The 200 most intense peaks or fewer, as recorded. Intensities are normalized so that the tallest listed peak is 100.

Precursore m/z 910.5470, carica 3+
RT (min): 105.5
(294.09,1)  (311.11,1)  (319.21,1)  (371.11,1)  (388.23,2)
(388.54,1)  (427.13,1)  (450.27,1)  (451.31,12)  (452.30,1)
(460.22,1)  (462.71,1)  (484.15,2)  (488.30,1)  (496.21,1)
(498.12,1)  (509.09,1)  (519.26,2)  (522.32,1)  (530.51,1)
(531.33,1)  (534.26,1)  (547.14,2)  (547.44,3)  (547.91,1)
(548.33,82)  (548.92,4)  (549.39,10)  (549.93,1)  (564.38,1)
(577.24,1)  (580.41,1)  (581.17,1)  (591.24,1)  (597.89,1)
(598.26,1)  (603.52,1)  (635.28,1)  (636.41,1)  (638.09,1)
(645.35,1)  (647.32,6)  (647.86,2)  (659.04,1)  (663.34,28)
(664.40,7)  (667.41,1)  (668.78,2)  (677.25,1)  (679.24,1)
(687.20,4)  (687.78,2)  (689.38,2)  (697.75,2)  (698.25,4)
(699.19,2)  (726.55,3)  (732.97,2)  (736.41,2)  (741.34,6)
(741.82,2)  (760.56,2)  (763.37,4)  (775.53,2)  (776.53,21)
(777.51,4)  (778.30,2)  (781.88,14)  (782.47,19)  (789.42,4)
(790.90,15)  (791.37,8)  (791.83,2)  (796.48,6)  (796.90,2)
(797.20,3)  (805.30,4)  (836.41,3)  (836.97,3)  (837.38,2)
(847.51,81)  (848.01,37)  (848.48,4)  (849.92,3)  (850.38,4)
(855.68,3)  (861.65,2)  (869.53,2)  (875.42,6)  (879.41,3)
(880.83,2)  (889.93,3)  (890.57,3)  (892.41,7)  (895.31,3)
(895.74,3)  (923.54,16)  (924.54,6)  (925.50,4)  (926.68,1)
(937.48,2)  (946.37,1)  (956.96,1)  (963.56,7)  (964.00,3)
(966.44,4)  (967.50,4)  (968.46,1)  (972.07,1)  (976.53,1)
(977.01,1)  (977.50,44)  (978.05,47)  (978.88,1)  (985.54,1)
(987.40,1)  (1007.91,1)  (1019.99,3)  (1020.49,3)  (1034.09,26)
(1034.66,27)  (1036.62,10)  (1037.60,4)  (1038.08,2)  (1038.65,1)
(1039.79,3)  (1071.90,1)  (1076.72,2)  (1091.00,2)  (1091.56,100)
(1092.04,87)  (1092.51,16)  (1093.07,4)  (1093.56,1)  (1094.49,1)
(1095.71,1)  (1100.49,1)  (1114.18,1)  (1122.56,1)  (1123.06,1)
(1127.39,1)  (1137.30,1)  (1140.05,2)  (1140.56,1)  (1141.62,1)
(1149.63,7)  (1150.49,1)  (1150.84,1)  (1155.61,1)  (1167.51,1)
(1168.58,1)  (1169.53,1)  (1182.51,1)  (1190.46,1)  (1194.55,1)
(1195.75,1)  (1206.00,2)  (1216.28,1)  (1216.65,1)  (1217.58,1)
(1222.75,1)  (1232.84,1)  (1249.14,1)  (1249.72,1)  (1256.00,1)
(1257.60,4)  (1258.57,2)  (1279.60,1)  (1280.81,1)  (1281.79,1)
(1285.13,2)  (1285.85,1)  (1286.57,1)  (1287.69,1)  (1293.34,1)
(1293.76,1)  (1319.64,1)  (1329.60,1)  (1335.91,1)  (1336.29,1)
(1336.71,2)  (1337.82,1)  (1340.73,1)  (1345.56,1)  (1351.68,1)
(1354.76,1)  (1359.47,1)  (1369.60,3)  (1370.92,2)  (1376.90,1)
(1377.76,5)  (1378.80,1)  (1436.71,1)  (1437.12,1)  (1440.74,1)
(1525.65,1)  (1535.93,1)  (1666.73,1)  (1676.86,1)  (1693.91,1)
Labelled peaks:
451.31 y1
452.30 y1 iso1
548.33 y2
663.34 y3
664.40 y3 iso1
741.34 b8++
776.53 y4
777.51 y4 iso1
781.88 b9-H2O++
790.90 b9++
847.51 b10++
923.54 y5
924.54 y5 iso1
978.05 b12++
1034.09 b13++
1036.62 y6
1037.60 y6 iso1
1091.56 b14++
1149.63 y7
1150.49 y7 iso1
1377.76 b7-NH3
1378.80 b7-NH3 iso1
ID: (+304.21)-K(+304.21)DDQVVTSVLLFLDPK(+304.21)
Assignment confidence: 99%
PTMs: a TMTpro tag on the N-terminus, a TMTpro tag on K1 and a TMTpro tag on K16
Monoisotopic mass: 2728.6197 Da
Precursor mass error: -0.2 ppm
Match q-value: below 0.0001
Order not fixed by the main ion series: K1-S8

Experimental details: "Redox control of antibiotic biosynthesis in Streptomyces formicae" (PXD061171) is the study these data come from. Taxonomy: Streptomyces formicae. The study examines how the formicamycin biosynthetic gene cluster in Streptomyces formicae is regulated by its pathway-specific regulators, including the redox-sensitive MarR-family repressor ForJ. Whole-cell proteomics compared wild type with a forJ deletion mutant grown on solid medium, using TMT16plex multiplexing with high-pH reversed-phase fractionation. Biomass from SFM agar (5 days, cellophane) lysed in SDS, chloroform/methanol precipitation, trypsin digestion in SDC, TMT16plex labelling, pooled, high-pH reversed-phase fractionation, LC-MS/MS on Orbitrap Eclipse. The sample: material: whole-cell biomass; medium: SFM agar; time: 5 days growth. Enzyme: trypsin. Instrument = Orbitrap Eclipse; fragmentation = CID. Expect fragment mass errors of up to 0.5 m/z.